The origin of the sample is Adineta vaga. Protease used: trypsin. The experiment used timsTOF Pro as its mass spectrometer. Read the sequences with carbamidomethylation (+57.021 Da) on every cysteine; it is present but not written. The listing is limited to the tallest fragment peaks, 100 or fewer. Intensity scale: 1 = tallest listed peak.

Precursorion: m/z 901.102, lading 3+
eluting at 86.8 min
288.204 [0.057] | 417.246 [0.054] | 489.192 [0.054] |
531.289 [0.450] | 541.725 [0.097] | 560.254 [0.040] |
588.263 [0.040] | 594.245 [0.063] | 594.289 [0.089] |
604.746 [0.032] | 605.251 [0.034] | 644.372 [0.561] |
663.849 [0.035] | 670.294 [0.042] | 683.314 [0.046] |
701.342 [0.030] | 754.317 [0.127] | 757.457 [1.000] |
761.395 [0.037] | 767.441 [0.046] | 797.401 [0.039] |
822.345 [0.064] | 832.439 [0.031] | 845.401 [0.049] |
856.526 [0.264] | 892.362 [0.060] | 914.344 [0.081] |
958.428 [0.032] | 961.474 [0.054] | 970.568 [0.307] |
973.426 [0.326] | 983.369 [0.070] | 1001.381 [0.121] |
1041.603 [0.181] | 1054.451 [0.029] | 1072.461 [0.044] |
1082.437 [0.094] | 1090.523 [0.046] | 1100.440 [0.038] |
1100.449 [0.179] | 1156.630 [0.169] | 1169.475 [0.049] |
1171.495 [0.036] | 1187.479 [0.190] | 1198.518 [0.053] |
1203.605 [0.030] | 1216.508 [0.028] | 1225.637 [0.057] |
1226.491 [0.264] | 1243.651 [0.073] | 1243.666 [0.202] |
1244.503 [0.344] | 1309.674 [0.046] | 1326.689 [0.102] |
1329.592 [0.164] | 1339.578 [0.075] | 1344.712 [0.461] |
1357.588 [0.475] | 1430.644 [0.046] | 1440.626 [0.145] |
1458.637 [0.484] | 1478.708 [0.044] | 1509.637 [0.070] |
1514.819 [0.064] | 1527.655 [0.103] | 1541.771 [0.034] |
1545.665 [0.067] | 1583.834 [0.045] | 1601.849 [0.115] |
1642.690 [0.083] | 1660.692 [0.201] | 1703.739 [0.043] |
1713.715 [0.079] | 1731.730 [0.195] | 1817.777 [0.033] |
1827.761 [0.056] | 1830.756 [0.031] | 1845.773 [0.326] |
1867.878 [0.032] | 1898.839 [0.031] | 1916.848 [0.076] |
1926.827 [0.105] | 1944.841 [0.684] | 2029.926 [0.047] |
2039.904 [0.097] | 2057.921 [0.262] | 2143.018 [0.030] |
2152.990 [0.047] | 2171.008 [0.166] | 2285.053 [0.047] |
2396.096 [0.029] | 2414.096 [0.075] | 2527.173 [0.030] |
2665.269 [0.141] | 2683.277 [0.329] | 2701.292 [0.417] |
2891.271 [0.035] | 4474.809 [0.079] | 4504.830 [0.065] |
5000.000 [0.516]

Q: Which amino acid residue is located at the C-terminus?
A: Arginine, i.e. R.

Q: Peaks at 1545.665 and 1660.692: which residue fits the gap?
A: gap=115.027; residue=aspartate (D); residue mass=115.027

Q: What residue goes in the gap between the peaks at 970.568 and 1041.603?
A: A difference of 71.035 is observed; it matches alanine (A), residue mass 71.037.

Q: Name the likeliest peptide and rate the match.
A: IHDDLCCSVSGITSDANVLINELR
Posterior probability: 0.98

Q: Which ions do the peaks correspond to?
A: 288.204: y2+; 417.246: y3+; 531.289: y4+; 541.725: b9-H2O++; 594.245: b10++; 594.289: b5+; 644.372: y5+; 663.849: y12-H2O++; 670.294: b12-H2O++; 754.317: b6+; 757.457: y6+; 856.526: y7+; 914.344: b7+; 970.568: y8+; 983.369: b8-H2O+; 1001.381: b8+; 1041.603: y9+; 1072.461: a9+; 1082.437: b9-H2O+; 1100.449: b9+; 1156.630: y10+; 1169.475: b10-H2O+; 1187.479: b10+; 1216.508: a11+; 1226.491: b11-H2O+; 1243.666: y11+; 1244.503: b11+; 1326.689: y12-H2O+; 1329.592: a12+; 1339.578: b12-H2O+; 1344.712: y12+; 1357.588: b12+; 1430.644: a13+; 1440.626: b13-H2O+; 1458.637: b13+; 1514.819: y14+; 1527.655: b14-H2O+; 1545.665: b14+; 1583.834: y15-H2O+; 1601.849: y15+; 1642.690: b15-H2O+; 1660.692: b15+; 1703.739: a16+; 1713.715: b16-H2O+; 1731.730: b16+; 1817.777: a17+; 1827.761: b17-H2O+; 1845.773: b17+; 1916.848: a18+; 1926.827: b18-H2O+; 1944.841: b18+; 2029.926: a19+; 2039.904: b19-H2O+; 2057.921: b19+; 2143.018: a20+; 2152.990: b20-H2O+; 2171.008: b20+; 2285.053: b21+; 2396.096: b22-H2O+; 2414.096: b22+; 2527.173: b23+; 2701.292: p+
Looks chimeric with: IENHQGIQNFDSILEEADGIMVAR (3+), giving 761.395: y7+; 832.439: y8+; 961.474: y9+; 1090.523: y10+; 1203.605: y11+; 1867.878: b16+